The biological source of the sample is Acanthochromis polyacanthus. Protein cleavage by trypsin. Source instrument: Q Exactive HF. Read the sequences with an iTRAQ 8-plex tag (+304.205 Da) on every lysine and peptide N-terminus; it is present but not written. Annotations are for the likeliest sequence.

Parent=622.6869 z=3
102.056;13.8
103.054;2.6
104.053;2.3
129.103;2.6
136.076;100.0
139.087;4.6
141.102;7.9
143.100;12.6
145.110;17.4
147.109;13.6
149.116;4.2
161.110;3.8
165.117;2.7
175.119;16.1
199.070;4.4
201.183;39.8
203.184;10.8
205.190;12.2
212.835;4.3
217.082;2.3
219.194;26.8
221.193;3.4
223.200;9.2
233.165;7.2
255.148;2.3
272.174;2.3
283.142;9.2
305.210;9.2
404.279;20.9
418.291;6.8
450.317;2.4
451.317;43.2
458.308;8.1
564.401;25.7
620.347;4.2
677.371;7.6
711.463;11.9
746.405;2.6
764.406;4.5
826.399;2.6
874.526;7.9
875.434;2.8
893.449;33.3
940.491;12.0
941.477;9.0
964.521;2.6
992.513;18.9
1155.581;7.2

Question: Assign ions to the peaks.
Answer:
102.06: E immonium
136.08: Y immonium
199.07: internal-SE-H2O
217.08: internal-SE
305.21: intact tag
404.28: b1
451.32: y1
564.40: y2
620.35: b3
677.37: b4
711.46: y3
746.41: b5-H2O
764.41: b5
874.53: y4
875.43: b6-H2O
893.45: b6
964.52: a7
992.51: b7
1155.58: b8

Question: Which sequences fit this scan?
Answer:
- VSEGSEVYFLK: 0.99

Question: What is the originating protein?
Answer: Ubiquitin carboxyl-terminal hydrolase (A0A3Q1EFY5), residues 70 to 80 (other genes whose proteins hold it: 4).